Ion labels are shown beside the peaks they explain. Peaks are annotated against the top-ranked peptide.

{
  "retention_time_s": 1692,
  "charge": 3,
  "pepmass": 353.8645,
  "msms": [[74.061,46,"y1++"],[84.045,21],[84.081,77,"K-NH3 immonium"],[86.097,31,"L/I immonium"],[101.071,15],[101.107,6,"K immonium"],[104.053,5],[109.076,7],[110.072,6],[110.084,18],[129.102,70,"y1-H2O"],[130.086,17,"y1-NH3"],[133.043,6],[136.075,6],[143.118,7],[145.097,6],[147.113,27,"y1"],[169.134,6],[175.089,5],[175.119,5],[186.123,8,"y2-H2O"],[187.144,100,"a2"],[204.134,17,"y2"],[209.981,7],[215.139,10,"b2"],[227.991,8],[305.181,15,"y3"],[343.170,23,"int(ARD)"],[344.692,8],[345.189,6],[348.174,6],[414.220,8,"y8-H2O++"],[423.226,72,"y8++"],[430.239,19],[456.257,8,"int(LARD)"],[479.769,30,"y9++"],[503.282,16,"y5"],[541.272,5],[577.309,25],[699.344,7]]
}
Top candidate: TLARDPTTGK
Chance of being right: 0.99
Molecular formula: C44H78N14O16
Mass error: -0.3 ppm
Bond coverage: 6 of 9
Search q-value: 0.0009
Measured neutral mass: 1058.572 Da
Specificity: one end was not made by the enzyme

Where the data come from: Species in the dataset: Homo sapiens and Mus musculus. Proteins were digested with trypsin. Mass spectrometer: Q Exactive.